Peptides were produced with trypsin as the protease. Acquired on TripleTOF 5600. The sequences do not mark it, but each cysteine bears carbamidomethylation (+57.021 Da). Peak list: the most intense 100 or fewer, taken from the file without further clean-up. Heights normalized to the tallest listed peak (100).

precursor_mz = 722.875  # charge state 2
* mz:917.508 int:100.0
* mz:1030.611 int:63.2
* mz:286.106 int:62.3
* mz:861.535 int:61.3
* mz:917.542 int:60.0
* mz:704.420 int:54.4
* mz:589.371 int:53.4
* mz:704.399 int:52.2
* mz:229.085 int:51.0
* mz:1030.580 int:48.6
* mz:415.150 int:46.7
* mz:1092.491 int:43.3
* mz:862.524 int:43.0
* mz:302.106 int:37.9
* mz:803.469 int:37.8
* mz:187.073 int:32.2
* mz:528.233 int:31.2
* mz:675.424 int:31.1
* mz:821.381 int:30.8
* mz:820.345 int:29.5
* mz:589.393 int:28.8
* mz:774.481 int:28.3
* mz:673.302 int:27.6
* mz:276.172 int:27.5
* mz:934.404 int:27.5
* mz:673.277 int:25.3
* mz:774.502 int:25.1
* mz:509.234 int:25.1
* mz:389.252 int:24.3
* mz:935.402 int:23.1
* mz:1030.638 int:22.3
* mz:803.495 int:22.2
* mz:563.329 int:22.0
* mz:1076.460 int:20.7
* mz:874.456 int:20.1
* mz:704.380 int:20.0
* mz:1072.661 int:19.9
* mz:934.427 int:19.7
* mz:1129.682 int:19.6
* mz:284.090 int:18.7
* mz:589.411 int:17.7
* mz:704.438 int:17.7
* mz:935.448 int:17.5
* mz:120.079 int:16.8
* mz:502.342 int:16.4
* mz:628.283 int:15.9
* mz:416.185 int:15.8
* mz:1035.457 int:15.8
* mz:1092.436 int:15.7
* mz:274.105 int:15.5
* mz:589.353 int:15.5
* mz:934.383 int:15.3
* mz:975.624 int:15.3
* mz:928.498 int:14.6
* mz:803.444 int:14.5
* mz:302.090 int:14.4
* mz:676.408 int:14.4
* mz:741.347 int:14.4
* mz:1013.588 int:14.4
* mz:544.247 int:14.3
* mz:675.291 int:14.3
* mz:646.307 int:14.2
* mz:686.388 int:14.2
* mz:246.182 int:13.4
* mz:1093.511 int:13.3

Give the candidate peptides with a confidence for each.
[Acetyl]-ADGELNVDSLITR
Posterior probability: 99%

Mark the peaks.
{"917.508": "y8", "286.106": "b3", "589.371": "y5", "704.399": "y6", "229.085": "b2", "1030.580": "y9", "415.150": "b4", "803.469": "y7", "528.233": "b5", "276.172": "y2", "389.252": "y3", "502.342": "y4", "741.347": "b7", "1013.588": "y9-NH3", "686.388": "y6-H2O"}